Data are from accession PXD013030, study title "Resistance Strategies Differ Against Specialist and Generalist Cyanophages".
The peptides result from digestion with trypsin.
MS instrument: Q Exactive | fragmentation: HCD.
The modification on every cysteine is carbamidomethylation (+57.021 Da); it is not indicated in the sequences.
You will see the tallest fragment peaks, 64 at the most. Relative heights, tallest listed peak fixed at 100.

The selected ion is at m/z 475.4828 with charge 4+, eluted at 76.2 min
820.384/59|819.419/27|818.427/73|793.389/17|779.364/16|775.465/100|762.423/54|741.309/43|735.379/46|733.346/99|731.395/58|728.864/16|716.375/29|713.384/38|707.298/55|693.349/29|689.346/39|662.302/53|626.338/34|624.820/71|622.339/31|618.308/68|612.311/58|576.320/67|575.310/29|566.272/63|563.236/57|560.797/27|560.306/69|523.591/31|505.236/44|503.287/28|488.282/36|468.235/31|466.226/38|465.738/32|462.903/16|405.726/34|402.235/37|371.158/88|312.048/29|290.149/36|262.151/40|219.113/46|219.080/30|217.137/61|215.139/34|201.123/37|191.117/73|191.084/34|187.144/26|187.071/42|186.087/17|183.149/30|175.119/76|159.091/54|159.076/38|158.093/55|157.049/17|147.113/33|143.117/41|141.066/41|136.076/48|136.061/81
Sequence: NAQEAHEAIRPSGESFR
Estimated confidence: 0.90
Modified residues: none
Monoisotopic mass: 1897.9031 Da
Precursor mass error: -0.5 ppm
Explained intensity: 12%
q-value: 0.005
Neutral mass: 1897.902 Da
Matched peaks: {"175.119": "y1", "779.364": "y7", "468.235": "y8^2", "624.820": "y11^2", "693.349": "y12^2", "728.864": "y13^2", "793.389": "y14^2", "186.087": "b2", "158.093": "a2"}